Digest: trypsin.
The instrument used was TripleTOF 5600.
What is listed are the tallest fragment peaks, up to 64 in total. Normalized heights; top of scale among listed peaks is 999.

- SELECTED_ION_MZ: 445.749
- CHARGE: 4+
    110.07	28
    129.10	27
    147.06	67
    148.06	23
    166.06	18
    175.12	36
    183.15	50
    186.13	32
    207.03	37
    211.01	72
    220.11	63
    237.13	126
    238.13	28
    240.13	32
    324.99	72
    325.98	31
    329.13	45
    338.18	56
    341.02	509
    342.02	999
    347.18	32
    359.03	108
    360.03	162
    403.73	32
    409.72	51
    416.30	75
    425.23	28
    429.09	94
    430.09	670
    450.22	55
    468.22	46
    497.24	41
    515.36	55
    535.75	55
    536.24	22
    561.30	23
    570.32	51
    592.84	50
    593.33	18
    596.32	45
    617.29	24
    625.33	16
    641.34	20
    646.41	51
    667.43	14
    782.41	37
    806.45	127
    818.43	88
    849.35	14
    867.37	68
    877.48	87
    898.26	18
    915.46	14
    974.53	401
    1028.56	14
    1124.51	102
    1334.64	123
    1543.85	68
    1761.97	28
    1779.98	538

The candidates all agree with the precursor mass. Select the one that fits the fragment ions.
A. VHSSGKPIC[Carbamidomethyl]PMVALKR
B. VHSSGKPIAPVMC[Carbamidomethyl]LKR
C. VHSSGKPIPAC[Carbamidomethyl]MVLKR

C = VHSSGKPIPAC[Carbamidomethyl]MVLKR. b and y ions with a match: 11 for A, 12 for B and 14 for C.

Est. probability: 0.99
Annotation: imm H (110.07); y1 (175.12); b2 (237.13); PAC[Carbamidomethyl] internal (329.13); b7-H2O²⁺ (338.18); b7²⁺ (347.18); b8²⁺ (403.73); y3 (416.30); b5-H2O (450.22); b5 (468.22); y4 (515.36); y10²⁺ (592.84); b6 (596.32); y5 (646.41); b8 (806.45); y7 (877.48); b10 (974.53); y14 (1543.85)